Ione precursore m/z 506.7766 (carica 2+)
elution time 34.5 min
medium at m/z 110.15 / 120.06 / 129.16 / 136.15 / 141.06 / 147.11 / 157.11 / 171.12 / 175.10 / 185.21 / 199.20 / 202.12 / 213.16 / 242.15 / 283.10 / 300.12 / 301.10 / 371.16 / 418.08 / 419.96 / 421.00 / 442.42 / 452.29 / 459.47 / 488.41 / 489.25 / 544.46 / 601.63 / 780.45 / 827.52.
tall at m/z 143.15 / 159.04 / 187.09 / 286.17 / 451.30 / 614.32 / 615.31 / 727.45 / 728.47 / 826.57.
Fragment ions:
Imm-Y	136.15
y1-18	157.11
a2	159.04
y1	175.10
b2	187.09
b3	286.17
y3	451.30
y3 13C	452.29
y4	614.32
y4 13C	615.31
y5	727.45
y5 13C	728.47
y6	826.57
y6 13C	827.52
Best hit: GEVLYYLR
Chance of being right: 99%
Explained intensity: 61%
Bond coverage: 5 of 7
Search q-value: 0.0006
Protein: NADH-ubiquinone oxidoreductase chain 49kDa (Ccel_3367, B8I1M1)
Position in protein: 301-308

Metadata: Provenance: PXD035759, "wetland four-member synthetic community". A four-species synthetic wetland community (cellulolytic fermenter, sulfate reducer, hydrogenotrophic and acetoclastic methanogens) was grown on cellulose for 7 days, with or without daily sulfate addition, to study cross-feeding and the response to sulfate intrusion. The sample: organism: Ruminiclostridium cellulolyticum + Desulfovibrio vulgaris + Methanospirillum hungatei + Methanosaeta concilii; strain: H10 + Hildenborough + JF-1 + GP6; material: cells (quad-culture cell pellet); medium: modified VM medium with 10 g/L cellulose. Proteins were subjected to digestion with trypsin. Which instrument and fragmentation? LTQ Orbitrap Elite and HCD. Fragments were measured at unit resolution, so match them within 0.5 m/z.